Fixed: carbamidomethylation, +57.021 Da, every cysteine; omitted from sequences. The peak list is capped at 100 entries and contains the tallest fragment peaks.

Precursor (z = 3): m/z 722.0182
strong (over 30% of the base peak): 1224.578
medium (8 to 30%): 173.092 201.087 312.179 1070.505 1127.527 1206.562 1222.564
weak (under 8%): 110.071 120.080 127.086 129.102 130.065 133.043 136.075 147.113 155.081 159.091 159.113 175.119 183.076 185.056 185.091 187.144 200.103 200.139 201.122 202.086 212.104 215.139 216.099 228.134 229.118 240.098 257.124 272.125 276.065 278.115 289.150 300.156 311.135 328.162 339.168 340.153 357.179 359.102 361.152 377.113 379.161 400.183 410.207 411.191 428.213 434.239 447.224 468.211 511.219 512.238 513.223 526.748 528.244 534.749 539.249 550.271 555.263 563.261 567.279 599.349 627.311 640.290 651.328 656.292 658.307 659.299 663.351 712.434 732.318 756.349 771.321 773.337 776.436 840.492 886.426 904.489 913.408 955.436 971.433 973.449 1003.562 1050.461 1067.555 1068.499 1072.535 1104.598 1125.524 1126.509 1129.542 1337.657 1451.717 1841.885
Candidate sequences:
1) AEAQQVEALPGPSLDQW[Dioxidation]HR	90%
Matched intensity: 66%; Source protein: ADP-ribosylation factor-like protein 6-interacting protein 4 (ARL6IP4, Q66PJ3); Protein positions: 129-147; Species: Homo sapiens; Precursor neutral mass: 2163.033 Da
Assigned peaks:
110.071: imm(H)
127.086: int. PG-CO
155.081: int. PG
159.091: imm(W)
173.092: a2
175.119: y1
183.076: b2-H2O
185.091: int. PS
200.103: int. AQ
200.139: int. QV-CO
201.087: b2
201.122: int. SL
228.134: int. QV
229.118: int. VE
257.124: int. QQ
272.125: b3
300.156: int. VEA
312.179: y2
328.162: int. AQQ
339.168: int. PGPS
357.179: int. QVE
400.183: b4
428.213: int. QVEA
511.219: b5-NH3
512.238: y3-H2O
513.223: y3-NH3
526.748: y8-H2O++
528.244: b5
555.263: y9-H2O++
567.279: int. PGPSLD
627.311: b6
658.307: y4
756.349: b7
773.337: y5
886.426: y6
955.436: y7-H2O
973.449: y7
1070.505: y8
1127.527: y9
1206.562: y10-H2O
1224.578: y10
1337.657: y11

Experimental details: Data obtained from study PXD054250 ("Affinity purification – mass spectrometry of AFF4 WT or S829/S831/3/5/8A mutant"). The origin of the sample is Homo sapiens. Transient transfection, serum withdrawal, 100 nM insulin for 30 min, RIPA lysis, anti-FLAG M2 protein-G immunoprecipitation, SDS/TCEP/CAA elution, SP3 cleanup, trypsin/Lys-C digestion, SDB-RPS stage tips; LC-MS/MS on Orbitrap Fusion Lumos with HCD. Conditions of this sample: strain: HEK293T; material: cells; treatment: insulin; dose: 100 nM; time: 30 min; extract: anti-FLAG immunoprecipitation. Digestion: trypsin. Instrument for these spectra: Orbitrap Fusion Lumos. Fragment peaks have been charge-reduced to 1+ wherever their charge could be determined.